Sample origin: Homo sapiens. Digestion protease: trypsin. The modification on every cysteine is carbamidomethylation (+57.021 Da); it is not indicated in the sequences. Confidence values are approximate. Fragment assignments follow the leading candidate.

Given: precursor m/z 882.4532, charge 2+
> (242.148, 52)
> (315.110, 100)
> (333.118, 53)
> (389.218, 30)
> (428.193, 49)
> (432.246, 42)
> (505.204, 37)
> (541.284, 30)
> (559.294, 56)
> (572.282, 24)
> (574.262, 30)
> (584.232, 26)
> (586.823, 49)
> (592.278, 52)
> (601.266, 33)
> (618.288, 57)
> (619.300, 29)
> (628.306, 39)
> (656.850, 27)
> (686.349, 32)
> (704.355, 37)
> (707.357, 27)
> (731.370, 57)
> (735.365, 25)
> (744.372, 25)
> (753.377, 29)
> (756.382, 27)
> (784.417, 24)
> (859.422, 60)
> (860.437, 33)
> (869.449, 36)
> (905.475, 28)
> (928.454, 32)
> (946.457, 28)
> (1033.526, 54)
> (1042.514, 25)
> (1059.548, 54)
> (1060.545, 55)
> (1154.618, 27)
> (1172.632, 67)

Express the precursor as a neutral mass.
1762.892 Da = 2 × (m/z − 1.00728).

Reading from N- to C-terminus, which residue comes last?
Q, glutamine.

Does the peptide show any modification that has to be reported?
No, none to report.

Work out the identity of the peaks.
b2 (242.148); b3 (389.218); y4 (432.246); internal QFND (505.204); y5-H2O (574.262); y5 (592.278); b5-NH3 (601.266); b5 (618.288); b6 (731.370); b7 (859.422); y8 (905.475); b8-H2O (928.454); b8 (946.457); y9 (1033.526); b9-NH3 (1042.514); b9 (1059.548); b9 isotope (1060.545); b10-H2O (1154.618); b10 (1172.632)

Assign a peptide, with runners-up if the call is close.
IQFNDLQSLLCATLQ (99%)